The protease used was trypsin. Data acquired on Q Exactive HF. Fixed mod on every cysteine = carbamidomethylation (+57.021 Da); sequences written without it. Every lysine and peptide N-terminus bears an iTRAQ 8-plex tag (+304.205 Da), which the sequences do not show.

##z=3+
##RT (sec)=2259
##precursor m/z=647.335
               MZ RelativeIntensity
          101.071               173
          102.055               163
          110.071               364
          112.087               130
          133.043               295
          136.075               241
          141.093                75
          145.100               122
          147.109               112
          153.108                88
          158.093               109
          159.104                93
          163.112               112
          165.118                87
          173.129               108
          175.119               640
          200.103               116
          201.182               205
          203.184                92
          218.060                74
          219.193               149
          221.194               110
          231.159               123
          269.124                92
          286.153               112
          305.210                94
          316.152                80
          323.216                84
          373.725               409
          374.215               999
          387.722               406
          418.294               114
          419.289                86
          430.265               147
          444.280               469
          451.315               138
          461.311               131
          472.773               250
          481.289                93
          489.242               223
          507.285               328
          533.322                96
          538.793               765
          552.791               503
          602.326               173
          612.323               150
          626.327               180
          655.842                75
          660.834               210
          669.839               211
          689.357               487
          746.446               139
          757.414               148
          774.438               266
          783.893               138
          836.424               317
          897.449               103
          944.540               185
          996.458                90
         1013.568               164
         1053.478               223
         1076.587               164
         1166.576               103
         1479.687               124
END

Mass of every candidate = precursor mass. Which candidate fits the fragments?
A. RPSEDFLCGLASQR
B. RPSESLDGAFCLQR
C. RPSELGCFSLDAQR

It is C, RPSELGCFSLDAQR.

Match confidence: confident
Ion assignments: 374.215 (y3), 175.119 (y1), 552.791 (b7(2+)), 689.357 (y6), 387.722 (b4(2+)), 836.424 (y7), 133.043 (immonium C(cam)), 774.438 (b4), 472.773 (b6(2+)), 489.242 (y4), 1053.478 (y9), 669.839 (b9(2+)), 660.834 (b9-H2O(2+)), 944.540 (b6), 626.327 (b8(2+)), 101.071 (immonium Q), 602.326 (y5), 102.055 (immonium E), 757.414 (b4-NH3), 746.446 (a4), 783.893 (b11(2+)), 461.311 (b1), 112.087 (immonium R-NH3), 1479.687 (y13), 231.159 (b1(2+)), 200.103 (internal-AQ), 286.153 (y2-NH3), 158.093 (y1-NH3), 1166.576 (y10), 305.210 (cleaved tag), 996.458 (y8), 316.152 (internal-SLD), 218.060 (internal-GC)